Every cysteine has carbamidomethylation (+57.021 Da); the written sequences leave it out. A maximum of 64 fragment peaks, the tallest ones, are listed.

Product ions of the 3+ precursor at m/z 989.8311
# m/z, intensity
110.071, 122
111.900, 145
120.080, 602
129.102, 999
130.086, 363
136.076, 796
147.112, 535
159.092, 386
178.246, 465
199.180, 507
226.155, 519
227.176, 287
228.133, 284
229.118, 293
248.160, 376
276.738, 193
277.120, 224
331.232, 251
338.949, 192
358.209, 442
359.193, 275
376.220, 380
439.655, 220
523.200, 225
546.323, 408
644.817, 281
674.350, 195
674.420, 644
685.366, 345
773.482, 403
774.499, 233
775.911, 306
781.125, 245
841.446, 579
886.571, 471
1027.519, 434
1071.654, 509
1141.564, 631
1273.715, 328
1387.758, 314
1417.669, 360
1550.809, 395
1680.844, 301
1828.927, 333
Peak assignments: 147.112 -> y1 | 248.160 -> y2 | 376.220 -> y3 | 546.323 -> y5 | 674.420 -> y6 | 773.482 -> y7 | 886.571 -> y8 | 1071.654 -> y10 | 1273.715 -> y12 | 1387.758 -> y13 | 1550.809 -> y14 | 775.911 -> y14(2+) | 229.118 -> b2 | 841.446 -> b8 | 1027.519 -> b9 | 1141.564 -> b10 | 644.817 -> b11(2+) | 1417.669 -> b12 | 129.102 -> y1-H2O | 130.086 -> y1-NH3 | 358.209 -> y3-H2O | 359.193 -> y3-NH3 | 685.366 -> y13-H2O(2+) | 226.155 -> int(PK) | 228.133 -> int(VQ) | 277.120 -> int(FE) | 120.080 -> imm F | 136.076 -> imm Y | 159.092 -> imm W
Match: IDNPKTTAWNFEYNSDGQLVKAVQTK [99%]
Elemental formula: C132H203N35O43 | Monoisotopic mass: 2966.4774 Da | Precursor error: -2.0 ppm | Cleavages seen: 16 of 25

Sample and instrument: organism=Prevotella intermedia ATCC 25611 = DSM 20706. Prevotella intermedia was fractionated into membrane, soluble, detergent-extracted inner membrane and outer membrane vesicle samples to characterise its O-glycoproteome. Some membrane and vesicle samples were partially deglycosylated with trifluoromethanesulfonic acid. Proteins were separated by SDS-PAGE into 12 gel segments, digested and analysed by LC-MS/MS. The sample: strain: ATCC 25611. Proteins were proteolysed with trypsin. Spectra from Orbitrap Fusion Lumos.